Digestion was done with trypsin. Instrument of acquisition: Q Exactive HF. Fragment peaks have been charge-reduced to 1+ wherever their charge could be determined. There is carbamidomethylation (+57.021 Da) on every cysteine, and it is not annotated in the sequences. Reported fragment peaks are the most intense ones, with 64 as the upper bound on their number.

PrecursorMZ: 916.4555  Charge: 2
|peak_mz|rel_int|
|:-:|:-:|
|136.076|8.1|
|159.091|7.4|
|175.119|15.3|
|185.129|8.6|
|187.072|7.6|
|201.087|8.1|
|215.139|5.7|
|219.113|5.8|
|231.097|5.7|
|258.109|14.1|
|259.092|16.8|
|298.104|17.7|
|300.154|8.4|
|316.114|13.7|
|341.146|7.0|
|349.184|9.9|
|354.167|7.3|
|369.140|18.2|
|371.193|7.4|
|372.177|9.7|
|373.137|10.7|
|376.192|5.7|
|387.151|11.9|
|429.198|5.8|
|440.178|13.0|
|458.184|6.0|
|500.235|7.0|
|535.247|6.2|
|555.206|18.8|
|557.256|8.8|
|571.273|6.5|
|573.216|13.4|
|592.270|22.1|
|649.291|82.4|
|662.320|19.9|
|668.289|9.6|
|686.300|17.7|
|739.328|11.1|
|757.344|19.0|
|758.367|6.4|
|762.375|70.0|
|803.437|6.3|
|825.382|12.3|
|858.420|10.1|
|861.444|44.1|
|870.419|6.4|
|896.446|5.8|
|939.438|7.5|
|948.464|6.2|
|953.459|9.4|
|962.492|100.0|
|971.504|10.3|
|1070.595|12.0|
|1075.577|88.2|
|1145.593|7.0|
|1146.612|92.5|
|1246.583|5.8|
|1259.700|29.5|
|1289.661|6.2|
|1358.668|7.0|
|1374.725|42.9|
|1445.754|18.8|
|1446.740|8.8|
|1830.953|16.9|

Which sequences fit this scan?
EADAADLALTVLGGGESSR (secure)

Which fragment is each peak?
175.12 y1 | 185.13 LA internal | 187.07 AD internal | 201.09 b2 | 215.14 LT internal | 258.11 ADA internal | 298.10 b3-H2O | 300.15 ADL internal | 316.11 b3 | 349.18 y3 | 369.14 b4-H2O | 371.19 AADL internal | 373.14 DAAD internal | 387.15 b4 | 440.18 b5-H2O | 458.18 b5 | 535.25 y5 | 555.21 b6-H2O | 573.22 b6 | 592.27 y6 | 649.29 y7 | 668.29 b7-H2O | 686.30 b7 | 739.33 b8-H2O | 757.34 b8 | 762.38 y8 | 861.44 y9 | 870.42 b9 | 953.46 b10-H2O | 962.49 y10 | 1075.58 y11 | 1146.61 y12 | 1259.70 y13 | 1374.73 y14 | 1445.75 y15

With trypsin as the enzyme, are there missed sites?
None present.

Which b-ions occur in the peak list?
b2, b3, b4, b5, b6, b7, b8 and b9.

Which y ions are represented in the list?
y1, y3, y5, y6, y7, y8, y9, y10, y11, y12, y13, y14 and y15.

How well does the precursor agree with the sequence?
We calculate m/z 916.4552, so the error is +0.3 ppm.